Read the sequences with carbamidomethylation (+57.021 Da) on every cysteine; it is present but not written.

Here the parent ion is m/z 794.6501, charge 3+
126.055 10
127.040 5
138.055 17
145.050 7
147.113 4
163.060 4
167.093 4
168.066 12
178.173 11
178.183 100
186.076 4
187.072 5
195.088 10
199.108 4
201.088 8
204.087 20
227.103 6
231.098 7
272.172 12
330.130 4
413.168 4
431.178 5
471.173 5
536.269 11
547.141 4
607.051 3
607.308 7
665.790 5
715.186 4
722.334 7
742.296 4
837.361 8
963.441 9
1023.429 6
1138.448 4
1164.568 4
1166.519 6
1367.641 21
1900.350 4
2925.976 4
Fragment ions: 147.11 is y(1) | 536.27 is y(6) | 607.31 is y(7) | 722.33 is y(8) | 837.36 is y(9) | 1023.43 is y(11) | 1138.45 is y(12) | 201.09 is b(2) | 431.18 is b(4) | 413.17 is b(4)-H2O | 742.30 is b(7)-H2O
Assignment: AETEEAEEPEEDGEDN(deam)ASGSASK
Estimated probability: 90%
Molecular formula: C92H140N24O50
Intensity explained: 18%
Backbone bonds with an ion: 9 of 22
Taxon: Mus musculus
Measured neutral mass: 2380.928 Da
Residues the ladder does not order: A1-E2, T3-E4, E5-E11, G13-E14, S18-S22

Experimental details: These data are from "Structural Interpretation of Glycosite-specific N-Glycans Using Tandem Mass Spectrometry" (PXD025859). Recorded for this sample: organism: Mus musculus; material: brain; treatment: fucosidase. Protein digestion was performed with trypsin. Setup: Orbitrap Fusion Lumos, HCD.